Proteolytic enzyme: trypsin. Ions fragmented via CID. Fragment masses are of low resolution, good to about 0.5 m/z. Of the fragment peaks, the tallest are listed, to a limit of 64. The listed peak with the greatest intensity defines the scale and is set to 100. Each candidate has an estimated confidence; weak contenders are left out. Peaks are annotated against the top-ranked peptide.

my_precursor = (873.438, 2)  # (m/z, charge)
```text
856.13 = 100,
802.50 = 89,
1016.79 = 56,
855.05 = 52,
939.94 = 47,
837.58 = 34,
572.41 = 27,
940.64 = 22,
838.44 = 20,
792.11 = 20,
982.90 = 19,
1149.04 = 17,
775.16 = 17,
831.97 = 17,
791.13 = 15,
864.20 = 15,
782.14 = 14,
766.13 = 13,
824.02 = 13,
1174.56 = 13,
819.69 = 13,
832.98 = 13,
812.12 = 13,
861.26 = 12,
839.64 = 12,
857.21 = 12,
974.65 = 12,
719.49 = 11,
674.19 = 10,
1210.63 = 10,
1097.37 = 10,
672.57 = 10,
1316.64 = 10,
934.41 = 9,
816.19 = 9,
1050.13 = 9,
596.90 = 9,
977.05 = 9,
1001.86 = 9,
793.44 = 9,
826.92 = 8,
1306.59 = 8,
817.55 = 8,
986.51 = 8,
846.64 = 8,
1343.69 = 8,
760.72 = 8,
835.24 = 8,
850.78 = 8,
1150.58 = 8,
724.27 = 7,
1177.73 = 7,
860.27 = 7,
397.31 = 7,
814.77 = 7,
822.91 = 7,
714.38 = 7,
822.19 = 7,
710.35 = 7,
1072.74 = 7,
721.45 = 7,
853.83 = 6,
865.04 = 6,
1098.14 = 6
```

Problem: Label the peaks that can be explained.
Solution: 802.50 -> y15^2+, 572.41 -> y6, 1174.56 -> b11, 719.49 -> y7, 934.41 -> y9, 1306.59 -> y12, 1177.73 -> y11, 710.35 -> y13^2+

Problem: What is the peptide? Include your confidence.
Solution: AAPSIEDQSQFPTLGGK
Certainty: 99%

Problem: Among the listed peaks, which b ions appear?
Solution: b11.

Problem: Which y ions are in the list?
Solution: y6, y7, y9, y11, y12, y13 and y15.

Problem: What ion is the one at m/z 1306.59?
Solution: The ion at m/z 1306.59 is y12, corresponding to the last 12 residues (EDQSQFPTLGGK), charge 1+.